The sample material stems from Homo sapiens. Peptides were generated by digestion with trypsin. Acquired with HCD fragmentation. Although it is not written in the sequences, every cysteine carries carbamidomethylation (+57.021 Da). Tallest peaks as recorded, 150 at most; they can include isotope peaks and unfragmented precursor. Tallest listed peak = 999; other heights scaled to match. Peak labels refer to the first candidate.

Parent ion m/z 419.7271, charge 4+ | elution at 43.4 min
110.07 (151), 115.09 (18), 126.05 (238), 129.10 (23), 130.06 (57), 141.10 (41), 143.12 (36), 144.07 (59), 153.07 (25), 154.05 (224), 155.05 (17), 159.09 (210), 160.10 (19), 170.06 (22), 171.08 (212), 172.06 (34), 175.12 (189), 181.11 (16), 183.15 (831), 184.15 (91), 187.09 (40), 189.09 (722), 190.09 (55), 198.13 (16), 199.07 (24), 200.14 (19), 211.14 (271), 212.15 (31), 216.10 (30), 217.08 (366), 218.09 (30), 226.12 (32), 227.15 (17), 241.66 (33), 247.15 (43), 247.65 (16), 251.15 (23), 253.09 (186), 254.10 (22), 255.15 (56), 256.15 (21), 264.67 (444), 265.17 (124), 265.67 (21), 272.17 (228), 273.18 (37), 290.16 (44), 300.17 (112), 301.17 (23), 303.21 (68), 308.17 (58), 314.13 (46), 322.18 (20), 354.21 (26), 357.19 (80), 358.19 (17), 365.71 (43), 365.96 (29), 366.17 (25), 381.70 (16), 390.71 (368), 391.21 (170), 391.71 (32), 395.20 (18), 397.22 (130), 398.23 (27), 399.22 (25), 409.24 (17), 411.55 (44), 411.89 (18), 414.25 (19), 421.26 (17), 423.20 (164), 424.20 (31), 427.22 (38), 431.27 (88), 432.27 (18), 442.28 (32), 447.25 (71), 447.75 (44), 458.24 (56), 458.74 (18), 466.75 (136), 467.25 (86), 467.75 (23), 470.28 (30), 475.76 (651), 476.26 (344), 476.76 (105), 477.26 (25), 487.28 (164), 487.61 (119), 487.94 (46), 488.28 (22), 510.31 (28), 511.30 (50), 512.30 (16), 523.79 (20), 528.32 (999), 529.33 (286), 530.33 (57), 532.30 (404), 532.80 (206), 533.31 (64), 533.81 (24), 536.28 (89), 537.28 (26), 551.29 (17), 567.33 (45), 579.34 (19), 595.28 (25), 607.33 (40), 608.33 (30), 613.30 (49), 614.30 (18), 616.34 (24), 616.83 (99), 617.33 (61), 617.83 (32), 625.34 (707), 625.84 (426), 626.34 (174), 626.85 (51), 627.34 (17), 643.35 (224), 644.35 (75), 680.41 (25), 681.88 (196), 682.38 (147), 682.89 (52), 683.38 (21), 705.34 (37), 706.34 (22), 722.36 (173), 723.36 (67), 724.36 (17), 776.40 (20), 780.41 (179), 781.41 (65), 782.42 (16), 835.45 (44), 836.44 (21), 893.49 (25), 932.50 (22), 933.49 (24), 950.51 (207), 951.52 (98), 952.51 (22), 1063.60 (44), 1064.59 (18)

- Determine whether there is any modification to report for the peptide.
  Yes, it has deamidation on Q2.

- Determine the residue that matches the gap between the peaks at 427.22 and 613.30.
  Taking the difference yields 186.08, in agreement with tryptophan (W), residue mass 186.08.

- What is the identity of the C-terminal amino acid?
  R (arginine).

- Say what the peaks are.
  {"110.07": "imm. H", "159.09": "imm. W", "160.10": "imm. W M+1", "175.12": "y1", "183.15": "internal PI-28", "184.15": "internal PI-28 M+1", "189.09": "a2", "190.09": "a2 M+1", "199.07": "b2-18", "211.14": "internal PI", "212.15": "internal PI M+1", "217.08": "b2", "218.09": "b2 M+1", "226.12": "internal PQ", "251.15": "internal LH", "253.09": "internal HD", "254.10": "internal HD M+1", "264.67": "y4(2+)", "265.17": "y4(2+) M+1", "265.67": "y4(2+) M+2", "272.17": "internal IW-28", "273.18": "internal IW-28 M+1", "300.17": "internal IW", "301.17": "internal IW M+1", "303.21": "y2", "308.17": "internal GLH", "314.13": "b3", "322.18": "y5(2+)", "354.21": "internal PQK", "357.19": "internal WIG", "358.19": "internal WIG M+1", "365.71": "y12(4+)", "365.96": "y12(4+) M+1", "381.70": "y6-18(2+)", "390.71": "y6(2+)", "391.21": "y6(2+) M+1", "391.71": "y6(2+) M+2", "397.22": "internal PIW", "398.23": "internal PIW M+1", "399.22": "a4", "414.25": "y3-17", "421.26": "internal IGLH", "423.20": "internal GLHD", "424.20": "internal GLHD M+1", "427.22": "b4", "431.27": "y3", "432.27": "y3 M+1", "447.25": "y7(2+)", "447.75": "y7(2+) M+1", "466.75": "y8-18(2+)", "467.25": "y8-18(2+) M+1", "467.75": "y8-18(2+) M+2", "470.28": "internal IWIG", "475.76": "y8(2+)", "476.26": "y8(2+) M+1", "476.76": "y8(2+) M+2", "477.26": "y8(2+) M+3", "487.28": "y12(3+)", "487.61": "y12(3+) M+1", "487.94": "y12(3+) M+2", "488.28": "y12(3+) M+3", "510.31": "y4-18", "511.30": "y4-17", "512.30": "y4-17 M+1", "523.79": "y9-17(2+)", "528.32": "y4", "529.33": "y4 M+1", "530.33": "y4 M+2", "532.30": "y9(2+)", "532.80": "y9(2+) M+1", "533.31": "y9(2+) M+2", "533.81": "y9(2+) M+3", "567.33": "internal PIWIG", "595.28": "b5-18", "613.30": "b5", "614.30": "b5 M+1", "616.34": "y10-18(2+)", "616.83": "y10-17(2+)", "617.33": "y10-17(2+) M+1", "617.83": "y10-17(2+) M+2", "625.34": "y10(2+)", "625.84": "y10(2+) M+1", "626.34": "y10(2+) M+2", "626.85": "y10(2+) M+3", "643.35": "y5", "644.35": "y5 M+1", "680.41": "internal PIWIGL", "681.88": "y11(2+)", "682.38": "y11(2+) M+1", "682.89": "y11(2+) M+2", "683.38": "y11(2+) M+3", "780.41": "y6", "781.41": "y6 M+1", "782.42": "y6 M+2", "893.49": "y7", "932.50": "y8-18", "933.49": "y8-17", "950.51": "y8", "951.52": "y8 M+1", "952.51": "y8 M+2", "1063.60": "y9", "1064.59": "y9 M+1"}

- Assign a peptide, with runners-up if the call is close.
  SQ[Deamidated]PIWIGLHDPQKR (almost certain, 99%)